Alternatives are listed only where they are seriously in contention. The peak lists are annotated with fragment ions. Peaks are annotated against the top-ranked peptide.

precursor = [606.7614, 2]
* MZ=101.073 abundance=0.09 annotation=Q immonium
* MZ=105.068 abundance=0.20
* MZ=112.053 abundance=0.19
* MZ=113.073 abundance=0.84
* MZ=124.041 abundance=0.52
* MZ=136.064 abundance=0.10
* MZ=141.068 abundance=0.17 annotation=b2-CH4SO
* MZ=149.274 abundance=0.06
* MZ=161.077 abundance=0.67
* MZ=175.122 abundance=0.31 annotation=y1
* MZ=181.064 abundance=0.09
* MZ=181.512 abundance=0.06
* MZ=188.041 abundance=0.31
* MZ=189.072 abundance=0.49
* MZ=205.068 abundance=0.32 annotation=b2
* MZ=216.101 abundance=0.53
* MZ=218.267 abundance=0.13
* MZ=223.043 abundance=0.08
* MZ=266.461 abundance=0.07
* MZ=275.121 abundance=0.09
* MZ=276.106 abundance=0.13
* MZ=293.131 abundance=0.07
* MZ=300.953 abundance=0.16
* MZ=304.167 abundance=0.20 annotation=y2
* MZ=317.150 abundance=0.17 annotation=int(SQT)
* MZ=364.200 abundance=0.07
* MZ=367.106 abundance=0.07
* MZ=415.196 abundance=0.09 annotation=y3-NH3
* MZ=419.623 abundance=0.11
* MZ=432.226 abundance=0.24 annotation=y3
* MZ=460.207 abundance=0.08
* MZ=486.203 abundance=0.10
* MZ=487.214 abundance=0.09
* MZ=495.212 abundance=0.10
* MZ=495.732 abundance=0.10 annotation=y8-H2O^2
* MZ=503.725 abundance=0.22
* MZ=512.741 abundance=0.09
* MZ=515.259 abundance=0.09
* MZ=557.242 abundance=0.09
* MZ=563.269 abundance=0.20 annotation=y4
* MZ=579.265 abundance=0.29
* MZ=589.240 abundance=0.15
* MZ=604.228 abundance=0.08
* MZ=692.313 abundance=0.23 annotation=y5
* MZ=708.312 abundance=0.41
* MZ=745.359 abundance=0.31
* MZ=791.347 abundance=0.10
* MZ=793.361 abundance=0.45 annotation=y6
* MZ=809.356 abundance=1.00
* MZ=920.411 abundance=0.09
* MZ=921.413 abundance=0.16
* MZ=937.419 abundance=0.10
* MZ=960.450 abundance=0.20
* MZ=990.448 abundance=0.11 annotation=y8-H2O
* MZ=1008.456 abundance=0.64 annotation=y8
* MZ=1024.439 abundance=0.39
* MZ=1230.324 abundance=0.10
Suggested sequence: GM(+15.99)SQTEMQER
Conf.: 0.50
Not ruled out: GMSQTEM(+15.99)QER - 0.45
The doubt is over which residue is modified.
Protein match: Probable DNA-directed RNA polymerase subunit delta (rpoE, A0A1D2LST6) | Location: 45-54

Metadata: Experimental condition: material: bacterial cells; medium: meat simulation medium; time: exponential growth phase. Proteins were subjected to digestion with trypsin. The spectra come from Q Exactive HF-X, and fragmentation was by HCD.